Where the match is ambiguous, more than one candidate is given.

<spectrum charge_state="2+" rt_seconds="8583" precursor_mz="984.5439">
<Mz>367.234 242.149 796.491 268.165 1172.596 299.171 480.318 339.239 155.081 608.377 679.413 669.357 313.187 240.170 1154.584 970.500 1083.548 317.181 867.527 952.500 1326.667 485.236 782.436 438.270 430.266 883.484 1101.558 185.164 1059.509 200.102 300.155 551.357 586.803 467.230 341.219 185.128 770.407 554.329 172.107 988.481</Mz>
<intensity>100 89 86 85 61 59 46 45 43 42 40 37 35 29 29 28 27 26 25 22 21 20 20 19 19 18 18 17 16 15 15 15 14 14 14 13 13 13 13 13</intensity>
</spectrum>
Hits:
- LALQQDLTSMAPGLVIQAV | 0.99
Modifications: none; Chemical formula: C87H150N22O27S; Theoretical neutral mass: 1967.0761 Da; Bond coverage: 10 of 18; Taxon: Homo sapiens; Specificity: one end was not made by the enzyme
Peak assignments:
int. PGLV 367.234
y8 796.491
int. PGL 268.165
b11 1172.596
y3-18 299.171
int. PGLVI 480.318
int. PGLVIQ 608.377
b6 669.357
int. ALQ 313.187
b11-18 1154.584
b10-18 1083.548
y3 317.181
y9 867.527
b9-18 952.500
b13 1326.667
int. LQQD 485.236
b7 782.436
y4 430.266
b8 883.484
b10 1101.558
y3-17 300.155
int. VIQ 341.219
b2 185.128
b5 554.329

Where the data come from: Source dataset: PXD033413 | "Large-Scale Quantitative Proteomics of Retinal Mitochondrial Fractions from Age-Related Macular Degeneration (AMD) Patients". Taxon: Homo sapiens. The sample: material: retinal pigment epithelium, organelle-enriched fraction; clinical group: early AMD (Minnesota Grading System stage 2). Protein cleavage by trypsin. Acquisition instrument: Orbitrap Fusion Lumos.